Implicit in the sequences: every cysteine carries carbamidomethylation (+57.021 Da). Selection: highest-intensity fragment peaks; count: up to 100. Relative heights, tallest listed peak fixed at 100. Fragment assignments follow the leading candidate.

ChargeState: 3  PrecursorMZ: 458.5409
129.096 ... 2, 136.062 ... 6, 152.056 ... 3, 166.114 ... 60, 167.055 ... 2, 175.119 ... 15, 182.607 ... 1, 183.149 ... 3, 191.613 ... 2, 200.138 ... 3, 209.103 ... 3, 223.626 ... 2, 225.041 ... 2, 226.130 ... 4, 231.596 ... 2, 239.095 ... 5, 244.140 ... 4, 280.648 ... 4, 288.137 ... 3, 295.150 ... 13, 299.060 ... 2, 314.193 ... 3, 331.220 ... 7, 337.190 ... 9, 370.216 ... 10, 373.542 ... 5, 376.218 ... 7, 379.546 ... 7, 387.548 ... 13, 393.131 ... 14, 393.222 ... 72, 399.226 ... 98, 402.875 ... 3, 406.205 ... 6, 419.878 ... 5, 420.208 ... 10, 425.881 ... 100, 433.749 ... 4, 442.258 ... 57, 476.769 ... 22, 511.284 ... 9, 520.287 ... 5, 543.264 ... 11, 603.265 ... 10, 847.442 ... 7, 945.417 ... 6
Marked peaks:
175.119	y(1) +R
331.220	y(2) +R
166.114	y(2)++
223.626	y(3)++ +D
280.648	y(4)++ +N
337.190	y(5)++ +L
442.258	y(7)++ +PL
402.875	y(9)+++ +RS[Phospho]
314.193	y(2)-NH3
543.264	y(4)-NH3
433.749	y(7)-NH3++
476.769	y(8)-H3PO4++
226.130	b(2)-H3PO4
393.131	b(3)-H3PO4
603.265	b(5)-H3PO4
945.417	b(8)-H3PO4
425.881	precursor-H3PO4+++
Putative peptide: S[Phospho]RS[Phospho]PLLNDRR
ID confidence: 0.99
Modified residues: phosphorylation on S1 and phosphorylation on S3
Backbone bonds with an ion: 7 of 9
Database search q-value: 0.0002
Species: Homo sapiens

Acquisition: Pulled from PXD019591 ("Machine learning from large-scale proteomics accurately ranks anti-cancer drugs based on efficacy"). Organism(s): Homo sapiens. The sample: material: cancer cell line. Digestion: trypsin. Acquisition instrument: Q Exactive Plus.